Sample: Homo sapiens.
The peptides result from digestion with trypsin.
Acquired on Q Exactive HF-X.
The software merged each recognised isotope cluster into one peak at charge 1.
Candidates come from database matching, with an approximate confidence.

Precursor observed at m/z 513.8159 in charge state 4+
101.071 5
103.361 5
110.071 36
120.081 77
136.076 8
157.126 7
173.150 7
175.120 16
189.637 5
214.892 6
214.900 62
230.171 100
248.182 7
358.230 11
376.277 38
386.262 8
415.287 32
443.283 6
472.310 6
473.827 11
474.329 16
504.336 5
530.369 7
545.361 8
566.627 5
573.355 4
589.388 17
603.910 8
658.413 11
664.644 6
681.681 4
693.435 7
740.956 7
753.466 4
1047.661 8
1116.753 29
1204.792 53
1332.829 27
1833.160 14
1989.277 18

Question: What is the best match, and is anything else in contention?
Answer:
#1 GK(+229.16)GTFESGLK(+229.16)GGVK(+229.16): firm

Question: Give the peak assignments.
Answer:
- imm F, 120.081
- whole tag, 230.171
- y(1), 376.277
- b(2), 415.287
- b(3), 472.310
- y(5)++, 473.827
- y(6)++, 530.369
- a(4), 545.361
- b(4), 573.355
- y(4), 589.388
- y(7), 1116.753
- y(9), 1332.829